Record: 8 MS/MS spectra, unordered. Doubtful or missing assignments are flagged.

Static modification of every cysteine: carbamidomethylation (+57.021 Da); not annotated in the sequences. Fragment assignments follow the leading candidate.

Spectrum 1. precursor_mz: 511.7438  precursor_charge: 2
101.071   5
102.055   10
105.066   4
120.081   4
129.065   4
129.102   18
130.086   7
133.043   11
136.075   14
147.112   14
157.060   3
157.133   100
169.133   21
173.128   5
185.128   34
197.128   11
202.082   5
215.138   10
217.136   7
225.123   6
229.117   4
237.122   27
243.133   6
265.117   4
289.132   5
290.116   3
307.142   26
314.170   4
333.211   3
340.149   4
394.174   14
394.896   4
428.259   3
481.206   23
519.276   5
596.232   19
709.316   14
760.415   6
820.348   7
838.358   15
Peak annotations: immonium E 102.055 | y_1-H2O+ 129.102 | y_1-NH3+ 130.086 | immonium C(cam) 133.043 | y_1+ 147.112 | a_2+ 157.133 | b_2+ 185.128 | int(LE-CO) 215.138 | int(LE-H2O) 225.123 | int(LD) 229.117 | int(LE) 243.133 | y_2-H2O+ 289.132 | y_2-NH3+ 290.116 | y_2+ 307.142 | b_3+ 314.170 | y_3+ 394.174 | y_4+ 481.206 | y_5+ 596.232 | y_6+ 709.316 | y_7-H2O+ 820.348 | y_7+ 838.358
Call: ALELDSSCK
Confidence in the match: 99%

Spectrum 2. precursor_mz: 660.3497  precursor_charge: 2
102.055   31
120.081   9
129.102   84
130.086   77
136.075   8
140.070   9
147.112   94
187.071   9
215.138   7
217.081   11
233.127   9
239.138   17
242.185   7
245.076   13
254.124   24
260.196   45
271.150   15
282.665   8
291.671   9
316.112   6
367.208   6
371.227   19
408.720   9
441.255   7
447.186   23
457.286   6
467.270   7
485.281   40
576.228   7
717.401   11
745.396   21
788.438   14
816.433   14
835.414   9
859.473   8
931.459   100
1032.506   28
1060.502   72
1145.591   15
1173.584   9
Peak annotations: immonium E 102.055 | y_1-H2O+ 129.102 | y_1-NH3+ 130.086 | immonium Y 136.075 | y_1+ 147.112 | int(AD) 187.071 | int(LT) 215.138 | int(DE-CO) 217.081 | y_2-H2O+ 242.185 | int(DE) 245.076 | b_2-NH3+ 254.124 | y_2+ 260.196 | b_2+ 271.150 | b_5-H2O++ 282.665 | b_5++ 291.671 | int(ADE) 316.112 | b_3-NH3+ 367.208 | y_3-H2O+ 371.227 | b_7++ 408.720 | int(PYAD) 447.186 | a_4+ 457.286 | b_4-H2O+ 467.270 | b_4+ 485.281 | int(PYADE) 576.228 | a_6+ 717.401 | b_6+ 745.396 | a_7+ 788.438 | b_7+ 816.433 | y_7+ 835.414 | b_8+ 931.459 | a_9+ 1032.506 | b_9+ 1060.502 | a_10+ 1145.591 | b_10+ 1173.584
Call: NRLTPYADELK
Confidence in the match: 99%

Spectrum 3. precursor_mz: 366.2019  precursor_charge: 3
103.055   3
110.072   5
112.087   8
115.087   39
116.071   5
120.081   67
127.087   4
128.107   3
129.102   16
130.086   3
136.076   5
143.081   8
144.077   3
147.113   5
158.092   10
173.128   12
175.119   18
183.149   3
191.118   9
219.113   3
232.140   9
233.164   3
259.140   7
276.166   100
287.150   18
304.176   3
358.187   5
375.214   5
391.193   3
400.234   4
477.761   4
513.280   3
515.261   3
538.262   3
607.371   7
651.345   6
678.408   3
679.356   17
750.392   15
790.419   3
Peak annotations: immonium R-NH3 112.087 | a_2+ 115.087 | immonium F 120.081 | b_2+ 143.081 | y_1-NH3+ 158.092 | y_1+ 175.119 | int(AF-CO) 191.118 | int(AF) 219.113 | y_2-NH3+ 259.140 | y_2+ 276.166 | int(FR) 304.176 | int(AFR) 375.214 | y_3+ 391.193 | y_7++ 477.761 | y_8++ 513.280 | y_4+ 538.262 | y_5+ 651.345 | y_6-NH3+ 790.419
Call: AAFRLFDTR
Confidence in the match: 99%

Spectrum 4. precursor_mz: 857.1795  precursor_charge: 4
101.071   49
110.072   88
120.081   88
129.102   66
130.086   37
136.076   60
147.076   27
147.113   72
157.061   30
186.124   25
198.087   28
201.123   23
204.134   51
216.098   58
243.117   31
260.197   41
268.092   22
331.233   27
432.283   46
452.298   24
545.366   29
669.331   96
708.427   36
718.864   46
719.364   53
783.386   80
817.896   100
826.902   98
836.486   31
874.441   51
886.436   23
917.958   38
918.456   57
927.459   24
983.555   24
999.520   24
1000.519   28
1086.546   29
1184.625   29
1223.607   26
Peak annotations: immonium Q 101.071 | immonium H 110.072 | immonium F 120.081 | y_1-H2O+ 129.102 | y_1-NH3+ 130.086 | immonium Y 136.076 | y_1+ 147.113 | int(SQ-H2O) 198.087 | int(LS) 201.123 | int(SQ) 216.098 | y_2+ 260.197 | y_3+ 331.233 | y_4+ 432.283 | y_5+ 545.366 | b_12++ 669.331 | y_6+ 708.427 | b_13++ 718.864 | b_13++ 13C 719.364 | b_14++ 783.386 | b_15-H2O++ 817.896 | b_15++ 826.902 | y_7+ 836.486 | b_16-H2O++ 874.441 | b_8+ 886.436 | b_17-H2O++ 917.958 | b_17-H2O++ 13C 918.456 | y_8+ 983.555 | b_9+ 999.520 | b_9+ 13C 1000.519 | b_10+ 1086.546 | y_10+ 1184.625 | b_11+ 1223.607
Call: SVRNSVNELSHNVESISQSSSSNFQYITALK
Confidence in the match: 99%

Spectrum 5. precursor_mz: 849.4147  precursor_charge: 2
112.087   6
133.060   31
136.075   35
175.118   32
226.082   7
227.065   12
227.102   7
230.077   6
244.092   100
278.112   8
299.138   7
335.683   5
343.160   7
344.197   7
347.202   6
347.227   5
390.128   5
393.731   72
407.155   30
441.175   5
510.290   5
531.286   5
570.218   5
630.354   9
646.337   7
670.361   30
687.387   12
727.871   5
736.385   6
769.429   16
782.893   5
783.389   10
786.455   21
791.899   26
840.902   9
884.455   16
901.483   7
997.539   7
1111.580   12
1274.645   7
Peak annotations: immonium R-NH3 112.087 | immonium Y 136.075 | y_1+ 175.118 | b_2-H2O+ 226.082 | b_2-NH3+ 227.065 | b_2+ 244.092 | int(YN) 278.112 | int(NID) 343.160 | y_3+ 347.202 | b_3-NH3+ 390.128 | y_7++ 393.731 | b_3+ 407.155 | int(YYN) 441.175 | b_4+ 570.218 | y_11++ 646.337 | y_6-NH3+ 670.361 | y_6+ 687.387 | y_12++ 727.871 | y_7-NH3+ 769.429 | y_13-H2O++ 782.893 | y_13-NH3++ 783.389 | y_7+ 786.455 | y_13++ 791.899 | precursor-NH3++ 840.902 | y_8-NH3+ 884.455 | y_8+ 901.483 | y_9-NH3+ 997.539 | y_10-NH3+ 1111.580 | y_11-NH3+ 1274.645
Call: DQYYNIDVPSRTAR
Confidence in the match: 99%

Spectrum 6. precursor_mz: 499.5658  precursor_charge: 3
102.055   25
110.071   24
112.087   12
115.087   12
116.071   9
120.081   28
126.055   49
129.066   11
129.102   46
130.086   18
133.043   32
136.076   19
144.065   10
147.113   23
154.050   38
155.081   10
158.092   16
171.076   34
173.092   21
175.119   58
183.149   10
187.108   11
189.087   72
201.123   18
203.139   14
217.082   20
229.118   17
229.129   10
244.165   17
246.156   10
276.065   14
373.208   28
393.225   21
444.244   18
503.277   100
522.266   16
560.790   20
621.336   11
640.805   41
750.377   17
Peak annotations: immonium E 102.055 | immonium R-NH3 112.087 | immonium F 120.081 | immonium C(cam) 133.043 | y_1-NH3+ 158.092 | y_1+ 175.119 | a_2+ 189.087 | int(EV-CO) 201.123 | b_2+ 217.082 | int(EV) 229.118 | y_2-NH3+ 229.129 | y_2+ 246.156 | int(CD) 276.065 | y_3+ 393.225 | y_8++ 503.277 | y_4+ 522.266 | y_9++ 560.790 | y_5+ 621.336 | y_10++ 640.805 | y_6+ 750.377
Call: SECDVREVEFAR
Confidence in the match: 99%

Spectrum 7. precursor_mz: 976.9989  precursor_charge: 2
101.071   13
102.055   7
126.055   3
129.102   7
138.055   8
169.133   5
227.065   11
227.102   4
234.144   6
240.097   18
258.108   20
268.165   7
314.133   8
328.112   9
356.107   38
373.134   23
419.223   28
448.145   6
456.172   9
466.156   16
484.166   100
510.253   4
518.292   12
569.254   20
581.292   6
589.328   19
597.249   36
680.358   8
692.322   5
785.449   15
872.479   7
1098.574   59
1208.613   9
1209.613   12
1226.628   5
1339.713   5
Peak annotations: -
Call: unassigned

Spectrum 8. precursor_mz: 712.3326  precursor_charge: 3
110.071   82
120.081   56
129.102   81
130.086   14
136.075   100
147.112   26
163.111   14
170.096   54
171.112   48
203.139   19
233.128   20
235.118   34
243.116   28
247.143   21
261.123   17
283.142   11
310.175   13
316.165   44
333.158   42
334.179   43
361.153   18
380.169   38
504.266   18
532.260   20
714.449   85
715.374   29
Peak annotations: -
Call: unassigned

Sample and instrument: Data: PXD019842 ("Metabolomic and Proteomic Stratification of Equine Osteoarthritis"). The origin of the sample is Equus caballus. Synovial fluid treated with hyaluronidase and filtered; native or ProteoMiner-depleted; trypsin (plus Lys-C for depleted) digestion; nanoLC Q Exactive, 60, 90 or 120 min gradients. Proteins were subjected to digestion with trypsin. Instrument: Q Exactive.